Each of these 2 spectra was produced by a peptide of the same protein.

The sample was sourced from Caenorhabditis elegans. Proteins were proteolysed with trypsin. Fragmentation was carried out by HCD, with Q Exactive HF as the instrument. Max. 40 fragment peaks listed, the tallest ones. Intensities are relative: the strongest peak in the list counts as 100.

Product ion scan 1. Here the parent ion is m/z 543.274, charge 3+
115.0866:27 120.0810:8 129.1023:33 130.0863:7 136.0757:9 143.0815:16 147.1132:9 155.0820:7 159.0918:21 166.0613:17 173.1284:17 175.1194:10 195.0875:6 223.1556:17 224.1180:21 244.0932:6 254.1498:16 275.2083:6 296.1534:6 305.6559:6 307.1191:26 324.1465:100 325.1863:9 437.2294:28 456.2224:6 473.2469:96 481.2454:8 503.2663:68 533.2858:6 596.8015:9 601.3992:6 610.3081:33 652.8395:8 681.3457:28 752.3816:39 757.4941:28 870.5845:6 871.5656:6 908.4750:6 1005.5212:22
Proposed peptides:
- WHIGEPGVAAHPNSR | 0.99
Marked peaks: [(115.09, "AA-CO internal"), (143.08, "AA internal"), (155.08, "PG internal"), (159.09, "Imm-W"), (175.12, "y1"), (254.15, "PGV internal"), (296.15, "a2"), (305.66, "y5^2"), (324.15, "b2"), (325.19, "PGVA internal"), (437.23, "b3"), (456.22, "y4-NH3"), (473.25, "y4"), (481.25, "y14^3"), (503.27, "y10^2"), (533.29, "PGVAAH internal"), (610.31, "y5"), (652.84, "y13^2"), (681.35, "y6"), (752.38, "y7"), (908.48, "y9"), (1005.52, "y10")]

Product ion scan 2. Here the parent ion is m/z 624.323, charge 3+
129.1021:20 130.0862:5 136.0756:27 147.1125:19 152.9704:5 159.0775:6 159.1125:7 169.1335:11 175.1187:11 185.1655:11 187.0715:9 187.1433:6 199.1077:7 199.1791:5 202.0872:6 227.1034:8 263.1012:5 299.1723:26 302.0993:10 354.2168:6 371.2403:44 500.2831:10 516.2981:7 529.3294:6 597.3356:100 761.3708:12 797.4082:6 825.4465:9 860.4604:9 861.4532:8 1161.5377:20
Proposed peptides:
- KFLDEQVGEDLPEPVR | 0.99
Marked peaks: [(159.08, "GE-CO internal"), (175.12, "y1"), (187.07, "GE internal"), (199.11, "PE-CO internal"), (227.10, "PE internal"), (299.17, "y5^2"), (302.10, "GED internal"), (354.22, "y3-NH3"), (371.24, "y3"), (500.28, "y4"), (597.34, "y5"), (825.45, "y7"), (1161.54, "b10")]

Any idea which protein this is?
Phosphoenolpyruvate carboxykinase [GTP] (pck-2, O02286).

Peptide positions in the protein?
WHIGEPGVAAHPNSR (423-437), KFLDEQVGEDLPEPVR (626-641).

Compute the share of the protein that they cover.
Of the 654 residues in the protein, the peptides cover 31, or 5%.